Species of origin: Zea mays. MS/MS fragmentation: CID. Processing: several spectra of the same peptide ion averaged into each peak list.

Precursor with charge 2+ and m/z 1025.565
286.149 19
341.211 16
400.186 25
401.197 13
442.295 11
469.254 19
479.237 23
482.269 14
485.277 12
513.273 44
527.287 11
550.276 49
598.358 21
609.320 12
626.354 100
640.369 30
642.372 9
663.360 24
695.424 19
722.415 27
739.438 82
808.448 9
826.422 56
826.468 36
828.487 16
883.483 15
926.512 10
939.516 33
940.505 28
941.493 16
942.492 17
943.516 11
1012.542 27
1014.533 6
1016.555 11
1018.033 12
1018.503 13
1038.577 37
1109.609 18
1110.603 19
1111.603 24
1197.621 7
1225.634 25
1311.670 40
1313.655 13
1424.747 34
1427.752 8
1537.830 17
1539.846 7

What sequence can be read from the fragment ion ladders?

Precursor neutral mass is 2049.115 Da (m/z 1025.565, charge state 2+).

y series (read from the C-terminus; start 19.018, water plus a proton):
y? 479.237: +460.219 = an unassigned stretch
y? 550.276: +71.039 = A
y? 663.360: +113.084 = L/I
y? 826.422: +163.062 = Y
y? 939.516: +113.094 = L/I
y? 1038.577: +99.061 = V
y? 1109.609: +71.032 = A
y? 1311.670: +202.061 = possibly A + M, or C + V, or D + S (order not shown)
y? 1424.747: +113.077 = L/I
y? 1537.830: +113.083 = L/I
Taking the last y ion from MH+ leaves 512.29 = an unassigned stretch

b series, N-terminal end first, starting from the mass of a proton (1.007):
b2 286.149: +285.142 = possibly E + R, or V + W (order not shown)
b3 400.186: +114.037 = N
b4 513.273: +113.087 = L/I
b5 626.354: +113.081 = L/I
b6 739.438: +113.084 = L/I
b7 826.468: +87.030 = S
b8 941.493: +115.025 = D
b9 1012.542: +71.049 = A
b10 1111.603: +99.061 = V

Reading, N- to C-terminus: [285.142]NLLLSDAVLYLA[460.219] (unresolved stretches are given as masses). L = Leu or Ile.

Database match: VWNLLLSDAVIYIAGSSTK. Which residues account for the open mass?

285.142 Da is VW, whose residues add up to 285.148.
460.219 Da is GSSTK, whose residues add up to 460.228.
The whole peptide comes to 2049.115 Da, against 2049.115 measured.

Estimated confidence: 99%
Explained peaks:
ion	m/z
y5	479.24
y6	550.28
y7	663.36
y8	826.42
y9	939.52
y10	1038.58
y11	1109.61
y13	1311.67
y14	1424.75
y15	1537.83
b2	286.15
b3	400.19
b4	513.27
b5	626.35
b6	739.44
b7	826.47
b8	941.49
b9	1012.54
b10	1111.60
b5-NH3	609.32
b6-NH3	722.42
b7-H2O	808.45
a4	485.28
a5	598.36
precursor-H2O^2	1016.56
NLL internal	341.21
WNLL internal	527.29
y9 M+1	940.51
b8 M+1	942.49
y11 M+1	1110.60